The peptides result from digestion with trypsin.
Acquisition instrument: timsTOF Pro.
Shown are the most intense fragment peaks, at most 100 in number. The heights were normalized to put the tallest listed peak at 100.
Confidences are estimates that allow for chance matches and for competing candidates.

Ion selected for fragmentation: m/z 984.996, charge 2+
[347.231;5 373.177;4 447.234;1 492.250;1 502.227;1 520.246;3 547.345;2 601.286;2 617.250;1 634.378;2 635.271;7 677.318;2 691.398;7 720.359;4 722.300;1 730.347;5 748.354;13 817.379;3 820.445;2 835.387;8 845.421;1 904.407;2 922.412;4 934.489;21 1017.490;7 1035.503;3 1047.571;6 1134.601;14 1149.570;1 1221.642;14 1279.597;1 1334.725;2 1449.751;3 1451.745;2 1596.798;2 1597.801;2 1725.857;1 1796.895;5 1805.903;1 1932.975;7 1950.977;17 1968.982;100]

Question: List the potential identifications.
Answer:
1. ATAEFDLSSINEGSTVTVK | very high

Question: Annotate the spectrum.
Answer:
y3: 347.231
y5: 547.345
y6: 634.378
y7: 691.398
y8: 820.445
y9: 934.489
y10: 1047.571
y11: 1134.601
y12: 1221.642
y13: 1334.725
y14: 1449.751
y15: 1596.798
y16: 1725.857
y17: 1796.895
b4: 373.177
b5: 520.246
b6: 635.271
b7: 748.354
b8: 835.387
b9: 922.412
b10: 1035.503
b5-18: 502.227
b6-18: 617.250
b7-18: 730.347
b8-18: 817.379
b9-18: 904.407
b10-18: 1017.490
a5: 492.250
a7: 720.359
precursor: 1968.982
y15 isotope: 1597.801

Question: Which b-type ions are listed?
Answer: b4, b5, b6, b7, b8, b9 and b10.

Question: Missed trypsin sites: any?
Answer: It has none.

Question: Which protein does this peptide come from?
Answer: Cytochrome b-c1 complex subunit Rieske, mitochondrial (AM587_10011233, W2M1B7), residues 91 to 109; number of other genes with the same peptide: 1.

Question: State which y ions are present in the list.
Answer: y3, y5, y6, y7, y8, y9, y10, y11, y12, y13, y14, y15, y16 and y17.